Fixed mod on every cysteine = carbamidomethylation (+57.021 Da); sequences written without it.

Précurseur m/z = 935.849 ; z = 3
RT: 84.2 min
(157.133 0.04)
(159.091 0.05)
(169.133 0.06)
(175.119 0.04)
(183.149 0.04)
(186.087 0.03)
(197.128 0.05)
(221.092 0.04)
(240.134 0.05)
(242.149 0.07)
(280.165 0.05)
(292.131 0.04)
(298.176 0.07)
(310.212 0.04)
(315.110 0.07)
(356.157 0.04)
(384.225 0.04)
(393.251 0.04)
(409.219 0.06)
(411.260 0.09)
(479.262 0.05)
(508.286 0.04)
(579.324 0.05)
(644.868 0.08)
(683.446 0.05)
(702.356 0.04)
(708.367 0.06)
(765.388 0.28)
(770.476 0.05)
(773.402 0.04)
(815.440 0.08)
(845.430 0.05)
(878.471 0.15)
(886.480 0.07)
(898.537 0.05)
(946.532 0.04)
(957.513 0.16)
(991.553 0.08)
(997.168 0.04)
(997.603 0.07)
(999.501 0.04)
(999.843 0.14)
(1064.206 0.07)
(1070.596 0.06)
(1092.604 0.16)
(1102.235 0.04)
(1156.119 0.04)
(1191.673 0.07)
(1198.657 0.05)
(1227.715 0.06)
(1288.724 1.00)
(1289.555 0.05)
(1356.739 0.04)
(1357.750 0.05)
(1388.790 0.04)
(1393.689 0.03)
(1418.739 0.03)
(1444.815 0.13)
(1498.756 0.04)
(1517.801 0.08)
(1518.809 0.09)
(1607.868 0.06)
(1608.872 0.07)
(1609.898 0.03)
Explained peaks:
y1 +R: 175.119
y3 +FS: 409.219
y4 +V: 508.286
y5 +A: 579.324
y6 +E: 708.367
y7 +G: 765.388
y8 +I: 878.471
y9 +L: 991.553
y10 +T: 1092.604
y11 +V: 1191.673
y12 +P: 1288.724
y12²⁺: 644.868
y14 +GV: 1444.815
y15 +Y: 1607.868
b7: 702.356
b8 +I: 815.440
b9 +A: 886.480
b10 +A: 957.513
b10²⁺: 479.262
b11 +L: 1070.596
b12 +Q: 1198.657
b14 +YG: 1418.739
b15 +V: 1517.801
int VP-CO: 169.133
int VP: 197.128
int YG: 221.092
int LQ: 242.149
int PVT-H2O: 280.165
int QY: 292.131
int PVT: 298.176
int AALQ: 384.225
int PVTL: 411.260
Imm-W: 159.091
b15+i: 1518.809
y15+i: 1608.872
ID: GTGKWTAIAALQYGVPVTLIGEAVFSR [99%]
Modifications: none | Molecular formula: C130H205N33O36 | Intensity explained: 72% | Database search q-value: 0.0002 | Source protein: 6-phosphogluconate dehydrogenase, decarboxylating (Pgd, P41572) | Organism: Drosophila melanogaster | Precursor neutral mass: 2804.525 Da | Order not fixed by the main ion series: G1-A7, F25-S26

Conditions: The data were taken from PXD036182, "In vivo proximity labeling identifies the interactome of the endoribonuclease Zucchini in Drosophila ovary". Organism: Drosophila melanogaster. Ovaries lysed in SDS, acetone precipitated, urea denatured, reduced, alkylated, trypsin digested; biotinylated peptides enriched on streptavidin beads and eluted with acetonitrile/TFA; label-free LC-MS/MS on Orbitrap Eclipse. The sample: material: ovary; extract: streptavidin-enriched biotinylated peptides. The proteins underwent trypsin digestion. Spectra were recorded on Orbitrap Eclipse using HCD fragmentation.